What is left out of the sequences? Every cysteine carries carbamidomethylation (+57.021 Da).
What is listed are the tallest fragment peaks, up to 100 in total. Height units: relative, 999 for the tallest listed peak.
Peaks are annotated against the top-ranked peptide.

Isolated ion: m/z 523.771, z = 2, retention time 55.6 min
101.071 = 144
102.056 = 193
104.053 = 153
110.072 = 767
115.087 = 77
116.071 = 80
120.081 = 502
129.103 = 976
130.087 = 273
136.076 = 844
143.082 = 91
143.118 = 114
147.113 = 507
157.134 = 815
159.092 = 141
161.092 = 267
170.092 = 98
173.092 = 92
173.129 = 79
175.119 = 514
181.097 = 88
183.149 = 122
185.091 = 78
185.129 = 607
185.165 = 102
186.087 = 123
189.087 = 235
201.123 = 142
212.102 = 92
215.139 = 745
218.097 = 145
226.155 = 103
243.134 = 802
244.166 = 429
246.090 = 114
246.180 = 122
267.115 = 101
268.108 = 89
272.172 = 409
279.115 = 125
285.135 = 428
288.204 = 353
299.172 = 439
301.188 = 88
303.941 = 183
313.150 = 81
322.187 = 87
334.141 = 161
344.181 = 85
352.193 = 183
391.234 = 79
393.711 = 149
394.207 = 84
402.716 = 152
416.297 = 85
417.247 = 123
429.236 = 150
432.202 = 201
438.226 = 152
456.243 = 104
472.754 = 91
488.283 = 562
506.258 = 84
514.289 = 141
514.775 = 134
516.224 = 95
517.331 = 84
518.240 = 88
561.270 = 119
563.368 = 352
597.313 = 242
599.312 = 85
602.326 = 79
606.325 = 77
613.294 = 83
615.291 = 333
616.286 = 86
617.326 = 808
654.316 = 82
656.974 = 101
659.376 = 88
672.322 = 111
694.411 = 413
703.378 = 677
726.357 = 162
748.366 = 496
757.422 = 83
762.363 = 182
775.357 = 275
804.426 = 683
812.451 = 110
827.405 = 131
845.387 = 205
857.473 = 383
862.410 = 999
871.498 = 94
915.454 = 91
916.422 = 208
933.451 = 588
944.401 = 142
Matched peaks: {"175.119": "y(1) +R", "288.204": "y(2) +I", "417.247": "y(3) +E", "488.283": "y(4) +A", "617.326": "y(5) +E", "748.366": "y(6) +M", "862.410": "y(7) +N", "933.451": "y(8) +A", "185.129": "b(2) +LA", "299.172": "b(3) +N", "599.312": "y(5)-H2O", "845.387": "y(7)-NH3", "916.422": "y(8)-NH3", "157.134": "a(2)", "102.056": "Imm-E", "104.053": "Imm-M"}
Possible peptides:
* LANMEAEIR	firm, 99%
Modified residues: none
Chemical formula: C43H75N13O15S
Theoretical neutral mass: 1045.5226 Da
Matched intensity: 29%
Cleavages seen: 8 of 8
Precursor neutral mass: 1045.527 Da
Order not shown by the fragments: none
Apparently also in the isolation window: LETPNTFPK (2+), giving y(1) 147.113, b(2) 243.134, y(2) 244.166, b(3) 344.181, y(3) 391.234, y(5) 606.325, y(6) 703.378, y(7) 804.426

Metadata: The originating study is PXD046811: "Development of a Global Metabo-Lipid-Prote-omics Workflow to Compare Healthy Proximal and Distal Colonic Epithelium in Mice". Taxon: Mus musculus. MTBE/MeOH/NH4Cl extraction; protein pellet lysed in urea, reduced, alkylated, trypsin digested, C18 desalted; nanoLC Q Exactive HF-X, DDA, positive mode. The sample: genotype: wild type; health: healthy. The proteins underwent trypsin digestion. Run on Q Exactive HF-X, fragmented with HCD.